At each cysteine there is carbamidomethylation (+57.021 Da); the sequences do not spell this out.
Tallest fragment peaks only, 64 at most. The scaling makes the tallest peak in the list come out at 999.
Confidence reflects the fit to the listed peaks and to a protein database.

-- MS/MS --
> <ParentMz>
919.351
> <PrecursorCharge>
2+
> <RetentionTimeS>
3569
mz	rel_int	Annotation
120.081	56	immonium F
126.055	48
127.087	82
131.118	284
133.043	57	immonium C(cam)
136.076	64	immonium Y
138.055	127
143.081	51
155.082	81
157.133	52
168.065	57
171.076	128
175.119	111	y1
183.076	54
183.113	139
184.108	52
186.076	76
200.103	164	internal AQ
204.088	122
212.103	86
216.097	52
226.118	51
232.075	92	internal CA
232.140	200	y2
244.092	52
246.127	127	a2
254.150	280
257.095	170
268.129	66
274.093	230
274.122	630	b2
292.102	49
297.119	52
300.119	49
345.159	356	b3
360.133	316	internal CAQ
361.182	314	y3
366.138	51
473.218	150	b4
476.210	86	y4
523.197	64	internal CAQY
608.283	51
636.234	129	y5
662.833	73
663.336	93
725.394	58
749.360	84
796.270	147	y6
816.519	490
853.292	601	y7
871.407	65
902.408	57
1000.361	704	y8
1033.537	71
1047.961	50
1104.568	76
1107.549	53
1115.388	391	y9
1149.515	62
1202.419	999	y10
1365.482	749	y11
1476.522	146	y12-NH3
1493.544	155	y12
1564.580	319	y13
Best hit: LCAQYSDFGCCDEGR [confident, 99%]
Formula: C73H108N22O28S3
Explained intensity: 65%
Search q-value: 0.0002
Protein match: HHIP-like protein 1 (HHIPL1, Q96JK4)
Taxon: Homo sapiens
Measured neutral mass: 1836.687 Da

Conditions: Sample organism: Homo sapiens. Experimental condition: material: intervertebral disc; extract: 4M guanidine hydrochloride extract, tryptic peptides; fraction: high pH reversed-phase fraction 2. Protein cleavage by trypsin. These are HCD spectra acquired on Orbitrap Fusion Lumos.